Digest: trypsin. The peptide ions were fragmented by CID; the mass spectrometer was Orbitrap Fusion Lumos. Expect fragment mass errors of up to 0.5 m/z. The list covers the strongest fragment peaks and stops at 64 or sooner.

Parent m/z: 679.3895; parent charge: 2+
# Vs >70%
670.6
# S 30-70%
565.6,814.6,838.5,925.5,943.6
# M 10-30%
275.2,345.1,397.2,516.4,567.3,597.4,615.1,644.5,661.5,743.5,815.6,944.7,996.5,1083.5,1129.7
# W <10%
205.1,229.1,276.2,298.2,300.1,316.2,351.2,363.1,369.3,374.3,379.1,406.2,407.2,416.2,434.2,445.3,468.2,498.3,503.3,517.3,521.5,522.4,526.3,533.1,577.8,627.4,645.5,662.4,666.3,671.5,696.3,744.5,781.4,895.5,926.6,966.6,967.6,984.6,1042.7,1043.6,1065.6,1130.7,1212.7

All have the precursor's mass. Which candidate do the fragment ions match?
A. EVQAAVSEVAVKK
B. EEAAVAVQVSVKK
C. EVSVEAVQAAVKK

Chosen: C (EVSVEAVQAAVKK). Number of matched b and y ions: 10 for A, 7 for B and 17 for C.

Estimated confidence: almost certain
Peak annotations: {"275.2": "y2 +KK", "374.3": "y3 +V", "445.3": "y4 +A", "516.4": "y5 +A", "644.5": "y6 +Q", "743.5": "y7 +V", "814.6": "y8 +A", "943.6": "y9 +E", "1042.7": "y10 +V", "1129.7": "y11 +S", "565.6": "y11^2", "615.1": "y12^2 +V", "229.1": "b2 +EV", "316.2": "b3 +S", "984.6": "b10", "1083.5": "b11 +V", "627.4": "y6-NH3", "298.2": "b3-H2O", "397.2": "b4-H2O", "526.3": "b5-H2O", "696.3": "b7-H2O", "895.5": "b9-H2O", "966.6": "b10-H2O", "1065.6": "b11-H2O", "597.4": "b6-H2O or b12-H2O^2", "670.6": "precursor-H2O^2", "517.3": "y5 isotope", "645.5": "y6 isotope", "744.5": "y7 isotope", "815.6": "y8 isotope", "944.7": "y9 isotope", "1043.6": "y10 isotope", "1130.7": "y11 isotope"}